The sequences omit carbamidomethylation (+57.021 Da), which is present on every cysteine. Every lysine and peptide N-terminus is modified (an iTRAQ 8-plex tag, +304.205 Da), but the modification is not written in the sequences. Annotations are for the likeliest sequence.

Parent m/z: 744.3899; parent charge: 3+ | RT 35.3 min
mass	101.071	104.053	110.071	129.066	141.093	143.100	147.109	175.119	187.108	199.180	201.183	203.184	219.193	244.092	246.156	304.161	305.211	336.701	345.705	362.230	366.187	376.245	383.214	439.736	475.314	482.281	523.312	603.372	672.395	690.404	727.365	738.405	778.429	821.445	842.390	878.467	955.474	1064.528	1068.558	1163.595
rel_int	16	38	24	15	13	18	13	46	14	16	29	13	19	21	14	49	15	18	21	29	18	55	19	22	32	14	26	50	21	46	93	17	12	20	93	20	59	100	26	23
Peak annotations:
mz,ion
101.07,immonium Q
104.05,immonium M
110.07,immonium H
129.07,int GA
175.12,y1
244.09,int GAD
246.16,y2
305.21,cleaved tag
362.23,b1
366.19,y3-17
383.21,y3
475.31,b2
482.28,y4
603.37,b3
672.40,b4-18
690.40,b4
727.37,y7
821.45,b5
842.39,y8
878.47,b6
955.47,y9
1064.53,b8
1068.56,y10
1163.60,b9
Proposed peptides:
#1 GLQSMGADVLIDGGMVHAR (very strong)
Mods: only the fixed ones | Mass error: -1.2 ppm | Explained intensity: 70% | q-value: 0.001 | Measured neutral mass: 2230.148 Da

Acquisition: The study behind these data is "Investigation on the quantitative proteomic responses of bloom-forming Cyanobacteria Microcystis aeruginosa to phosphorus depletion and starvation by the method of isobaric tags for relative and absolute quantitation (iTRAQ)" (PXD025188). The sample was obtained from Microcystis aeruginosa. The sample: strain: FACHB-905; material: cells; medium: BG-11 with varied phosphorus; time: 7 days; mixed conditions: phosphorus 5.4 mg/L (2 replicates), 0.054 mg/L (3 replicates), 0 mg/L (3 replicates); fraction: SCX fraction 10. The proteins had been digested by trypsin. Acquisition: HCD on Q Exactive HF.